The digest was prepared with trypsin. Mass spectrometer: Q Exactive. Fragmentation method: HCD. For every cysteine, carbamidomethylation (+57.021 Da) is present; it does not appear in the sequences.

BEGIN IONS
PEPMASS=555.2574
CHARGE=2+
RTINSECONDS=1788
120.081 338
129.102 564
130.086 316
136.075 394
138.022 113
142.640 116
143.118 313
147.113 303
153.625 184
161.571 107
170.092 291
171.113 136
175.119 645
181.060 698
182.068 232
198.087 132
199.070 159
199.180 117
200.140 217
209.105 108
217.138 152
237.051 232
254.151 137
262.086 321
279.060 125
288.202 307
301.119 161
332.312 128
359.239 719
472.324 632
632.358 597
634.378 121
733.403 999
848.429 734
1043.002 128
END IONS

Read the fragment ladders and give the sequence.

A neutral mass of 1108.500 Da follows from the precursor at m/z 555.2574 with charge 2+.

Beginning at water plus a proton (19.018), read the y ions from the C-terminus:
y1 175.119: +156.101 = R
y2 288.202: +113.083 = L/I
y3 359.239: +71.037 = A
y4 472.324: +113.085 = L/I
y5 632.358: +160.034 = C(+57.02)
y6 733.403: +101.045 = T
y7 848.429: +115.026 = D
Delta mass, final y ion to intact peptide (MH+): 261.08 = a gap that may be C(+57.02) + T, or M(+15.99) + N (this step gives no order)

From these steps alone: (261.08 Da)DTCLALR. I and L are not distinguished.

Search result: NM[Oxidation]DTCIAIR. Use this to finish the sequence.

261.08: NM[Oxidation], 261.078 by calculation
Total: 1108.501 Da calculated, 1108.500 Da from the precursor.

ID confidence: very high, 99%
Ions assigned: 733.403 = y6, 848.429 = y7, 359.239 = y3, 175.119 = y1, 472.324 = y4, 632.358 = y5, 262.086 = b2, 288.202 = y2, 198.087 = b2-CH4SO